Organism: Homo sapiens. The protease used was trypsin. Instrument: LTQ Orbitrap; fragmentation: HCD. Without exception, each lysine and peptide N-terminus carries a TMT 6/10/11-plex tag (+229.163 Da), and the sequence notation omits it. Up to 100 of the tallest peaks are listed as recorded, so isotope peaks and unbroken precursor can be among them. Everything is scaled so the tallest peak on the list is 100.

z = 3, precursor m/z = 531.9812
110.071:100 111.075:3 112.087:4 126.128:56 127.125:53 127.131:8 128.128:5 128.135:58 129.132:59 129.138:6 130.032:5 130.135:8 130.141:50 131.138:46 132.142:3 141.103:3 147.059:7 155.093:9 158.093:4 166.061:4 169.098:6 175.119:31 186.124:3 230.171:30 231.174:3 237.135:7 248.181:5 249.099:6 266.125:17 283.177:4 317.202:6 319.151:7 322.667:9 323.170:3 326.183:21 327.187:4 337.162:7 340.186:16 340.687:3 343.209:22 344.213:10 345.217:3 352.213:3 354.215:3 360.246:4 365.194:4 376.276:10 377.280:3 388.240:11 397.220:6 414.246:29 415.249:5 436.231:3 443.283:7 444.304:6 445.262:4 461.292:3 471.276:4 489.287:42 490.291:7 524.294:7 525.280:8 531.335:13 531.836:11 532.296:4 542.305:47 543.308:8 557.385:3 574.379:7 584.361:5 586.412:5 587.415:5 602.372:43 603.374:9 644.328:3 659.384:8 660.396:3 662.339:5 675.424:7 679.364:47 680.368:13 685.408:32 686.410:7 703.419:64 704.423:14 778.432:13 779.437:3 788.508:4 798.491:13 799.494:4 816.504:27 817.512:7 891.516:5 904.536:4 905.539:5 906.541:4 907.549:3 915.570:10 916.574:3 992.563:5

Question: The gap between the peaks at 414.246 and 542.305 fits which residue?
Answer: That is a gap of 128.059, so it matches glutamine (Q) (residue mass 128.059).

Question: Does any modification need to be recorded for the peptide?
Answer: None to report.

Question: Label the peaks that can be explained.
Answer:
110.071	imm. H
111.075	imm. H M+1
112.087	imm. R-NH3
126.128	tag reporter
127.125	tag reporter
127.131	tag reporter
128.128	tag reporter
128.135	tag reporter
129.132	tag reporter
129.138	tag reporter
130.135	tag reporter
130.141	tag reporter
131.138	tag reporter
132.142	tag reporter M+1
141.103	AP-CO internal
158.093	y1-NH3
169.098	AP internal
175.119	y1
230.171	tag ion
231.174	tag ion M+1
237.135	VH internal
266.125	HQ internal
317.202	b1
326.183	y3-NH3
327.187	y3-NH3 M+1
337.162	HQA internal
340.186	y6^2
340.687	y6^2 M+1
343.209	y3
344.213	y3 M+1
345.217	y3 M+2
360.246	a2
365.194	VHQ internal
388.240	b2
397.220	y4-NH3
414.246	y4
415.249	y4 M+1
436.231	VHQA internal
461.292	a3
471.276	b3-H2O
489.287	b3
490.291	b3 M+1
525.280	y5-NH3
542.305	y5
543.308	y5 M+1
574.379	a4
584.361	b4-H2O
602.372	b4
603.374	b4 M+1
662.339	y6-NH3
675.424	a5
679.364	y6
680.368	y6 M+1
685.408	b5-H2O
686.410	b5-H2O M+1
703.419	b5
704.423	b5 M+1
778.432	y7
779.437	y7 M+1
788.508	a6
798.491	b6-H2O
799.494	b6-H2O M+1
816.504	b6
817.512	b6 M+1
891.516	y8
915.570	b7
916.574	b7 M+1
992.563	y9

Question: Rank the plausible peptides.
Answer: SATLTLVHQAPAR, 99%

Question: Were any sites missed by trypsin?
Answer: There are none.